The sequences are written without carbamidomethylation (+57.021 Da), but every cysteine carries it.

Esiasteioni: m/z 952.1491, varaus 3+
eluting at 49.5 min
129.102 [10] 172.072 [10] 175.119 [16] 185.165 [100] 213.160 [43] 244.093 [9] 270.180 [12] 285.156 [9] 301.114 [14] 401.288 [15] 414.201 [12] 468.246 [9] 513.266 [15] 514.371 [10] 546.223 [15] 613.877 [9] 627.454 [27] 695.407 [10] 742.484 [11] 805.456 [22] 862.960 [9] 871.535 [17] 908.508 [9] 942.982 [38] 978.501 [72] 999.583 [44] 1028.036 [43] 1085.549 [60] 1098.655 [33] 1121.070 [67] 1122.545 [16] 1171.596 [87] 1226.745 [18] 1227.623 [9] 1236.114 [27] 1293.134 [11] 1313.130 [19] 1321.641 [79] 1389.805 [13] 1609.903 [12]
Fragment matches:
* 172.072 = internal GN
* 175.119 = y1
* 185.165 = a2
* 213.160 = b2
* 244.093 = internal NE
* 270.180 = b3
* 285.156 = internal LGN
* 301.114 = internal GNE
* 401.288 = y3
* 414.201 = internal LGNE
* 513.266 = b5
* 514.371 = y4
* 613.877 = y10(2+)
* 627.454 = y5
* 695.407 = y11(2+)
* 742.484 = y6
* 805.456 = y13(2+)
* 862.960 = y14(2+)
* 871.535 = y7
* 942.982 = y15(2+)
* 978.501 = y16(2+)
* 999.583 = y8
* 1028.036 = y17(2+)
* 1085.549 = y18(2+)
* 1098.655 = y9
* 1121.070 = y19(2+)
* 1171.596 = y20(2+)
* 1226.745 = y10
* 1236.114 = y21(2+)
* 1293.134 = y22(2+)
* 1313.130 = y23-NH3(2+)
* 1321.641 = y23(2+)
* 1389.805 = y11
* 1609.903 = y13
Assignment: VLGNETADVACDGYYKVQEDIILLR
ID confidence: very strong
Next best: none
Mods: only the fixed ones
Error: +1.3 ppm
Bonds covered: 21 of 24
Precursor neutral mass: 2853.425 Da

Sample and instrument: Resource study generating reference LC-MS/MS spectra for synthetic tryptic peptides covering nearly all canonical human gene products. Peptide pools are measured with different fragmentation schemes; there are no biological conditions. Recorded for this sample: run type: standard. The fragments were produced by HCD. Material: synthetic peptides.